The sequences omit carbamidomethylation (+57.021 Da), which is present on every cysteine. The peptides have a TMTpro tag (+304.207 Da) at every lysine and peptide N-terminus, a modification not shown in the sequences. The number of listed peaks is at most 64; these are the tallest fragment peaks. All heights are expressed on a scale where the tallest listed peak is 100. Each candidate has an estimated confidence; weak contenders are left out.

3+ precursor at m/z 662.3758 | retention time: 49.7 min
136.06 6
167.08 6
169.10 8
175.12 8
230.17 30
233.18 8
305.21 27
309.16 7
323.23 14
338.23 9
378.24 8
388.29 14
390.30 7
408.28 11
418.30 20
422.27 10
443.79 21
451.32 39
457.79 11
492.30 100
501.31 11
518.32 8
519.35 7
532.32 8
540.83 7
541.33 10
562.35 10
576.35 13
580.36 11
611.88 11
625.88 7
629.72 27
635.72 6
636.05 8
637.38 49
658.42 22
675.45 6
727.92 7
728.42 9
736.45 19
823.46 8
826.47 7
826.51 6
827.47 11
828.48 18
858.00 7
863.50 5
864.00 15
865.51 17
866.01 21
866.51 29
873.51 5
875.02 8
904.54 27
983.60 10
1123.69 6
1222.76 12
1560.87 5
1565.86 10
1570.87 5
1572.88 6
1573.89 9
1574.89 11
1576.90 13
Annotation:
- int PA, 169.10
- tag ion, 305.21
- b3++, 338.23
- b4-NH3++, 378.24
- a1+, 390.30
- b1+, 418.30
- b5++, 422.27
- y1+, 451.32
- b6++, 457.79
- b7-H3PO4++, 492.30
- b2+, 519.35
- b8-H3PO4++, 540.83
- y2-H2O+, 562.35
- b9-H3PO4++, 576.35
- y2+, 580.36
- b10-H3PO4++, 625.88
- precursor-H3PO4+++, 629.72
- y3+, 637.38
- b3-NH3+, 658.42
- b3+, 675.45
- y4+, 736.45
- b5-NH3+, 826.51
- y6+, 904.54
- b7-H3PO4+, 983.60
Best hit: LTRPAAS[+79.9663]PAVGEK
Estimated confidence: 99%
Other contenders: none
Modified residues: phosphorylation on S7 | Calculated monoisotopic mass: 1984.1004 Da | Source protein: CLK4-associating serine/arginine rich protein (Clasrp, Q8CFC7) | Residues: 535-547 | Taxon: Mus musculus | Observed mass: 1984.106 Da | Residues the ladder does not order: P4-A5, P8-A9

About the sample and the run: The origin of the sample is Mus musculus. The sample: run type: fraction series; material: leukemia cells from xenograft; health: CRLF2-rearranged Ph-like B-cell acute lymphoblastic leukemia; treatment: ruxolitinib in vivo; extract: TiO2 phosphopeptide enrichment; mixed channels: ruxolitinib 0, 3, 7, 28, 56 days in two xenograft models; fraction: 13. The digestion used trypsin. MS2 spectra: HCD, acquired on Q Exactive HF.